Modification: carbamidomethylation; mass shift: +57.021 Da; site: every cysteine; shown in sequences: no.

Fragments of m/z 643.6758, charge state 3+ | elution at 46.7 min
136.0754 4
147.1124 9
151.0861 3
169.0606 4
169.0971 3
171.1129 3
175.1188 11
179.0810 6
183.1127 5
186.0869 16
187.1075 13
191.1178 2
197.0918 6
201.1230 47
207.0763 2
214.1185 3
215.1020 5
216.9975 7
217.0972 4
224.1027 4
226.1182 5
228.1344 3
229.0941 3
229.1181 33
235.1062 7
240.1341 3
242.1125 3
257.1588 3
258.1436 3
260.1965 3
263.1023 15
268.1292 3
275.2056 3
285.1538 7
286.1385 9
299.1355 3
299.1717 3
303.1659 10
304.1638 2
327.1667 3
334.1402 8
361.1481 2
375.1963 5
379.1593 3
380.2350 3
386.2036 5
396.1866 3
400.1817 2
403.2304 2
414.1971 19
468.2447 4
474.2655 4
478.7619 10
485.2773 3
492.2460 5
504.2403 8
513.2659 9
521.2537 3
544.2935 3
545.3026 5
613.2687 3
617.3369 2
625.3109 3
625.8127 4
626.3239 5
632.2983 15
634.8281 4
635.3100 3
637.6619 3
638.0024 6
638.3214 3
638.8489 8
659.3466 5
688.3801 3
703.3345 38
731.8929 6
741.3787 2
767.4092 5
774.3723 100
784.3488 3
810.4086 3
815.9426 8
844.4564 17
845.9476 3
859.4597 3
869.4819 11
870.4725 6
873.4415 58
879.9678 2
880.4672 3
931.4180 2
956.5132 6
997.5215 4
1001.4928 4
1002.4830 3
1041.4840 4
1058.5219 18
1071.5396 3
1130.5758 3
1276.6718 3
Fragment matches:
y15²⁺	844.4564
y1	147.1124
y14²⁺	815.9426
y10²⁺	638.8489
y12²⁺	731.8929
precursor-NH3³⁺	638.0024
y13²⁺	767.4092
b2-H2O	224.1027
y2	275.2056
y10	1276.6718
b2	242.1125
a2	214.1185
precursor-H2O³⁺	637.6619
y14³⁺	544.2935
b4-NH3	379.1593
b7-H2O	635.3100
y11²⁺	688.3801
y16²⁺ isotope	880.4672
b4	396.1866
b3	299.1355
y16²⁺	879.9678
Sequence: (ac)-QAGPASVPLRTEEEFKK (40%)
Observed mass: 1928.006 Da

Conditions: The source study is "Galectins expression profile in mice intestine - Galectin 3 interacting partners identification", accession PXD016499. Biological source: Mus musculus. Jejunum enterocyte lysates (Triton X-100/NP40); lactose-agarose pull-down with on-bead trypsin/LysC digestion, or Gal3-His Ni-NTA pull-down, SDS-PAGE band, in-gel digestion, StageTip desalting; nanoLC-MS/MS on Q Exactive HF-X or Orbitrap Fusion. Sample details: strain: C57BL/6; material: jejunum enterocytes. Proteins were cut into peptides with trypsin. Precursors were fragmented using HCD.